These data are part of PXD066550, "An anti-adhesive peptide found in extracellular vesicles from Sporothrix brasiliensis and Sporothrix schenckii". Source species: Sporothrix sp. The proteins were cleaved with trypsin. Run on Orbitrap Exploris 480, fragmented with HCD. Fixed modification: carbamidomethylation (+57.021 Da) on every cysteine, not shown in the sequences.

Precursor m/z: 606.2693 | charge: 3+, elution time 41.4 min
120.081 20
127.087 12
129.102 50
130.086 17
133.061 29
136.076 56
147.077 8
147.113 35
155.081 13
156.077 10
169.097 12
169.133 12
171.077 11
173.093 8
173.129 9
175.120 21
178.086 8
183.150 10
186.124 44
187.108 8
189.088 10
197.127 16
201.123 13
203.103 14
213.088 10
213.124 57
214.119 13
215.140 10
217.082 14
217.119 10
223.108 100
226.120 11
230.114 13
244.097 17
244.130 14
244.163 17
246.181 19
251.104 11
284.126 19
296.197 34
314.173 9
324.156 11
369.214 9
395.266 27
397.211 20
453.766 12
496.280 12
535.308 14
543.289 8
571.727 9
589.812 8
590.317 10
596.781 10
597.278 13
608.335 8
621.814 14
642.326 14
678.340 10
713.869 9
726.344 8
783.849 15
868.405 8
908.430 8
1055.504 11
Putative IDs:
- SYDATSHFETTTDDVK - confident
Elemental formula: C77H113N19O32
Theoretical neutral mass: 1815.7799 Da
Precursor mass error: +3.4 ppm
Share of listed intensity explained: 35%
Precursor neutral mass: 1815.786 Da
Residues the ladder does not order: S1-Y2, A4-S6, E9-T10, T11-D14
Labelled peaks: 120.081 (imm F); 129.102 (y1-H2O); 130.086 (y1-NH3); 136.076 (imm Y); 147.113 (y1); 223.108 (a2); 246.181 (y2); 251.104 (b2); 596.781 (y10(2+)); 597.278 (y10(2+) isotope); 678.340 (y6); 726.344 (y13(2+)); 783.849 (y14(2+)); 908.430 (y8); 1055.504 (y9)